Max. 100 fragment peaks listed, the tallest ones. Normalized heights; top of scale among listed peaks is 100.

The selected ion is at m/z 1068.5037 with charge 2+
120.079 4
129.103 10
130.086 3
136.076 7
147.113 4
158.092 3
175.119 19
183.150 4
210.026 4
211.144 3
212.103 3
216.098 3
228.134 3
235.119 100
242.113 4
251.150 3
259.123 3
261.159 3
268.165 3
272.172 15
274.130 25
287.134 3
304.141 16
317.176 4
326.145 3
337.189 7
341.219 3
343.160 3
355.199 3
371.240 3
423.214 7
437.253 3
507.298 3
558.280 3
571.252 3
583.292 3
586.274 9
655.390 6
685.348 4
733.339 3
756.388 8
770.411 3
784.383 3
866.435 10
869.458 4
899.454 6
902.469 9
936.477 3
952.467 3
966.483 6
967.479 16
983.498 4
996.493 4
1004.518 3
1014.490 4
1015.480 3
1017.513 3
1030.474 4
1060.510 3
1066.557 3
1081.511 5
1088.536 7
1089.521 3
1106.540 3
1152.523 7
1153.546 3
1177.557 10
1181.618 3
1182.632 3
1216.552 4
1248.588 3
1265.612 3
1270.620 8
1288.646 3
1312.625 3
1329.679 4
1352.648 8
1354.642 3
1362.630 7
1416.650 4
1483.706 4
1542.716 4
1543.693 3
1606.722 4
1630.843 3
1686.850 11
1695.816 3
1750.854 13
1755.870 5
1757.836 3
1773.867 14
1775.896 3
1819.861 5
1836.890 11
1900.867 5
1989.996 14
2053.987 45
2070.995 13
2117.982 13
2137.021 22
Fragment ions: y1 (175.119); y3 (437.253); y8 (1030.474); y10 (1216.552); y12 (1416.650); y15 (1757.836); b2 (235.119); b11 (1106.540); y1-17 (158.092); y13-64 (1483.706); y16-64 (1750.854); b3-18 (304.141); b9-18 (902.469); b11-18 (1088.536); internal-PSG (242.113); internal-GPL (268.165); internal-SGPL (355.199); internal-PSGPLM (583.292); Y immonium (136.076)
Proposed peptides:
* HPSGPLMSIADLM[Oxidation]GM[Oxidation]EYVR	strong, 90%
Modifications: oxidation on M13 and oxidation on M15
Elemental formula: C91H146N24O29S3
Theoretical neutral mass: 2134.9850 Da
Protein match: Ammonia monooxygenase (MELA_02442, A0A564ZNC4)
Organism: Candidatus Methylomirabilis
Measured neutral mass: 2134.993 Da
Residues the ladder does not order: H1-P2, S3-G4, P5-M7, S8-I9, A10-D11, L12-E16, Y17-V18

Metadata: Species sampled: Candidatus Methylomirabilis lanthanidiphila. Conditions of this sample: material: enriched S-layer patches from bioreactor enrichment culture; medium: nitrite mineral medium with methane; extract: S-layer enrichment (SDS boiling, ultracentrifugation). Cleavage enzyme: trypsin. Tandem mass spectra were obtained on Q Exactive.